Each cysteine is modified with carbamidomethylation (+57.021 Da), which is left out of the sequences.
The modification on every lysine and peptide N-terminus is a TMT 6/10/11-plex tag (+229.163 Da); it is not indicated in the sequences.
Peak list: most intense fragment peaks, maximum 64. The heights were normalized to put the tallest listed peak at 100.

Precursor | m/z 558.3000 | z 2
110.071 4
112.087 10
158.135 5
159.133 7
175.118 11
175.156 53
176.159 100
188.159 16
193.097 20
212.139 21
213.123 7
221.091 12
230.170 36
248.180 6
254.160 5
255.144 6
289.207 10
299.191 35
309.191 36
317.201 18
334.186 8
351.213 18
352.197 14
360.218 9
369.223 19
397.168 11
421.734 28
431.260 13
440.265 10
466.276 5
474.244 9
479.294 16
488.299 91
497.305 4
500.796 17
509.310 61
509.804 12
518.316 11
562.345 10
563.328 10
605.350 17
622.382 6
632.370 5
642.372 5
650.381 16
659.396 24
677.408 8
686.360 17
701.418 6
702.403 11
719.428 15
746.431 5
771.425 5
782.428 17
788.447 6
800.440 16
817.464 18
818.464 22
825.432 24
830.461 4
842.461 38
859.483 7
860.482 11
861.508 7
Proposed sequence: S(+79.97)PPRPPR (low, 55%)
Measured neutral mass: 1114.585 Da
Interpreted peaks:
| m/z | ion |
|---|---|
| 112.087 | Imm-R-NH3 |
| 175.118 | y1 |
| 230.170 | tag ion |
| 254.160 | y2-H2O |
| 255.144 | y2-NH3 |
| 351.213 | y3-H2O |
| 352.197 | y3-NH3 |
| 360.218 | y6 2+ |
| 369.223 | y3 |
| 397.168 | b1 |
| 509.310 | prec-H3PO4 2+ |
| 605.350 | y5-NH3 |
| 622.382 | y5 |
| 702.403 | y6-NH3 |
| 719.428 | y6 |

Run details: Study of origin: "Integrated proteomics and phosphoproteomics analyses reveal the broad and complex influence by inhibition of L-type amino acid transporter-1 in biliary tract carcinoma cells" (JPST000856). Material from Homo sapiens was analysed. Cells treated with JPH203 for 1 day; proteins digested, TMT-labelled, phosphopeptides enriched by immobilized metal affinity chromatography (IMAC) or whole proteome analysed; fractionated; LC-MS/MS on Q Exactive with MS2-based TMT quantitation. Sample details: strain: KKU-213; material: biliary tract cancer cells; extract: IMAC phosphopeptide enrichment. The proteins underwent trypsin digestion. Instrument: Q Exactive.